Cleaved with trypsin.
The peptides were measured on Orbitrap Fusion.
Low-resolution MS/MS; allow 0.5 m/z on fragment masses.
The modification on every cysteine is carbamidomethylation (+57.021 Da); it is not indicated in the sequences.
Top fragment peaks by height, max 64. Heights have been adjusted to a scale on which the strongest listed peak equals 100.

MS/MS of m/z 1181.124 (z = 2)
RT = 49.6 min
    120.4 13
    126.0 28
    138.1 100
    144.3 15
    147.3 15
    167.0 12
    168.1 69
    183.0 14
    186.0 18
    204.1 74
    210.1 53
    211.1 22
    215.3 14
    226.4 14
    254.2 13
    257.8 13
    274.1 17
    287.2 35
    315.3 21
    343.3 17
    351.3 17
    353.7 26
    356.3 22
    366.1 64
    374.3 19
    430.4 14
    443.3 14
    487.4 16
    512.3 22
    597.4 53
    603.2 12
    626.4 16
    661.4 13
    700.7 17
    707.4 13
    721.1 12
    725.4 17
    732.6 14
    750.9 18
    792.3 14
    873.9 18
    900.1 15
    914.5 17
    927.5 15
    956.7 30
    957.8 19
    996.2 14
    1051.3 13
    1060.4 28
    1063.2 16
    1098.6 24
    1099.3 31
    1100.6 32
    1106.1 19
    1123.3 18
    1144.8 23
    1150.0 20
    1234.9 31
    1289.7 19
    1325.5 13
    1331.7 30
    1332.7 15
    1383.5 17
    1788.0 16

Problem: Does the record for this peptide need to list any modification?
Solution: Negative.

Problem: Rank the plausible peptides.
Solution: ASQSISSWLAWYQQKPGKAPK, probability 0.99

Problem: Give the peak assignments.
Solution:
mz,ion
147.3,y1
287.2,b3
315.3,y3
356.3,b4-H2O
374.3,b4
443.3,y4
487.4,b5
597.4,y6
661.4,b7
707.4,y7-H2O
725.4,y7
1099.3,b20-H2O²⁺
1144.8,y10
1788.0,y15

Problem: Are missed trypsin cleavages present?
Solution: n = 1; after K18.